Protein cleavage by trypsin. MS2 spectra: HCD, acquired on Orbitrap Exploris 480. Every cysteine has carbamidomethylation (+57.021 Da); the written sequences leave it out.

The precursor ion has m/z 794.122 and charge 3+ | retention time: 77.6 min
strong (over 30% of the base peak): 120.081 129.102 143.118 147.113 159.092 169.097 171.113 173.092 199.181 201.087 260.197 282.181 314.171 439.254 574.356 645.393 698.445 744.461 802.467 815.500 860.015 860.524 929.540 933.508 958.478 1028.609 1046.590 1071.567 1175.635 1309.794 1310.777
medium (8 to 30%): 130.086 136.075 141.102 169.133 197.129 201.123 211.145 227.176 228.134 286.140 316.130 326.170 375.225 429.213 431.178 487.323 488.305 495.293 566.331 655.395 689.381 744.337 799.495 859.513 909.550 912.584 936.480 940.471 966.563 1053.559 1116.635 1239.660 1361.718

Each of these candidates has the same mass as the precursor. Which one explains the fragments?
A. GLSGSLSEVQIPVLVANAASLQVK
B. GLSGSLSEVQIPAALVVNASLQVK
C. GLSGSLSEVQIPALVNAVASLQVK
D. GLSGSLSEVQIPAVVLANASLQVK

Answer: C

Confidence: confident
Peaks accounted for:
ion	m/z
y1-H2O	129.102
y1-NH3	130.086
a2	143.118
y1	147.113
b2	171.113
internal IPA	282.181
y4	487.323
internal PALVN	495.293
internal PALVNA	566.331
y5	574.356
y6	645.393
y13 2+	655.395
y7	744.461
y8	815.500
y9	929.540
b10-H2O	940.471
b10	958.478
y10	1028.609
b11-H2O	1053.559
b11	1071.567
b13	1239.660
y13	1309.794
Probable second peptide in the scan: AEILSDDPVEGLDVSLLQNHLLTPILDIK, 4+, precursor 793.44. Ions: b2 201.087, y2 260.197, b3 314.171, y3 375.225, y4 488.305, y6 698.445, b7 744.337, y7 799.495